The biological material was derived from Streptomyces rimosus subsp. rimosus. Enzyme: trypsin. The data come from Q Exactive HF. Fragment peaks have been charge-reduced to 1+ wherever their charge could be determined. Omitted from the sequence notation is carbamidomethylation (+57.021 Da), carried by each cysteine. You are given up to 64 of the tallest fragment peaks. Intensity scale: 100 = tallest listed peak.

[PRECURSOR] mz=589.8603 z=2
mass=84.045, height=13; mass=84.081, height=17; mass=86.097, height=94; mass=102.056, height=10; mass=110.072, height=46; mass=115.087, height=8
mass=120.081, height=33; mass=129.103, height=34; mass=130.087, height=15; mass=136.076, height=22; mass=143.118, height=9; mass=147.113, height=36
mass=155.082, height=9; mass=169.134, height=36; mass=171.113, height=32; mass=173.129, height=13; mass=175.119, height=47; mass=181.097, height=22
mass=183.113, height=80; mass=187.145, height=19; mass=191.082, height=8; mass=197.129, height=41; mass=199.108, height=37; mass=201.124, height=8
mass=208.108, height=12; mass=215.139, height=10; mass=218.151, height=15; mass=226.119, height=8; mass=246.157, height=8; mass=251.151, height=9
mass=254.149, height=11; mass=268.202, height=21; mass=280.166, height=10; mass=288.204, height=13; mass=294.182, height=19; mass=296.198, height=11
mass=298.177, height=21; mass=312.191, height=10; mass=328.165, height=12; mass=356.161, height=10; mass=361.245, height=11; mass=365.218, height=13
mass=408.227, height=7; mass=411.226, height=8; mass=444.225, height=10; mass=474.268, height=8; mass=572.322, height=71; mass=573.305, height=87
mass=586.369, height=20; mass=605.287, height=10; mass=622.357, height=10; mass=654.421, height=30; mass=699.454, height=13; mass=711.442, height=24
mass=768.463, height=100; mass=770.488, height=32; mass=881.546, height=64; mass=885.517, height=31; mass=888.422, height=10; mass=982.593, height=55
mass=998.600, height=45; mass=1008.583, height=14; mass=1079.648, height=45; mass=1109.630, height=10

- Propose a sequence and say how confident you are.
  VPTLGGPPVTLK, probability 0.99

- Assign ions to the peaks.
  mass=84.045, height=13 [?]; mass=84.081, height=17 [imm K-NH3]; mass=86.097, height=94 [imm L/I]; mass=102.056, height=10 [?]; mass=110.072, height=46 [?]; mass=115.087, height=8 [?]
mass=120.081, height=33 [?]; mass=129.103, height=34 [y1-H2O]; mass=130.087, height=15 [y1-NH3]; mass=136.076, height=22 [?]; mass=143.118, height=9 [?]; mass=147.113, height=36 [y1]
mass=155.082, height=9 [?]; mass=169.134, height=36 [a2]; mass=171.113, height=32 [?]; mass=173.129, height=13 [?]; mass=175.119, height=47 [?]; mass=181.097, height=22 [?]
mass=183.113, height=80 [?]; mass=187.145, height=19 [?]; mass=191.082, height=8 [?]; mass=197.129, height=41 [b2]; mass=199.108, height=37 [?]; mass=201.124, height=8 [?]
mass=208.108, height=12 [?]; mass=215.139, height=10 [?]; mass=218.151, height=15 [?]; mass=226.119, height=8 [?]; mass=246.157, height=8 [?]; mass=251.151, height=9 [?]
mass=254.149, height=11 [?]; mass=268.202, height=21 [?]; mass=280.166, height=10 [b3-H2O]; mass=288.204, height=13 [?]; mass=294.182, height=19 [PPV internal]; mass=296.198, height=11 [?]
mass=298.177, height=21 [b3]; mass=312.191, height=10 [PTL internal]; mass=328.165, height=12 [?]; mass=356.161, height=10 [?]; mass=361.245, height=11 [y3]; mass=365.218, height=13 [?]
mass=408.227, height=7 [?]; mass=411.226, height=8 [?]; mass=444.225, height=10 [?]; mass=474.268, height=8 [?]; mass=572.322, height=71 [?]; mass=573.305, height=87 [?]
mass=586.369, height=20 [?]; mass=605.287, height=10 [?]; mass=622.357, height=10 [b7]; mass=654.421, height=30 [y6]; mass=699.454, height=13 [?]; mass=711.442, height=24 [y7]
mass=768.463, height=100 [y8]; mass=770.488, height=32 [?]; mass=881.546, height=64 [y9]; mass=885.517, height=31 [?]; mass=888.422, height=10 [?]; mass=982.593, height=55 [y10]
mass=998.600, height=45 [?]; mass=1008.583, height=14 [?]; mass=1079.648, height=45 [y11]; mass=1109.630, height=10 [?]

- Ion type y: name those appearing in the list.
  y1, y3, y6, y7, y8, y9, y10 and y11.

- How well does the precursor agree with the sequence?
  The expected m/z is 589.8608, making the error -0.9 ppm.

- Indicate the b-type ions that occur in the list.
  b2, b3 and b7.

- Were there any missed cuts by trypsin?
  No, none.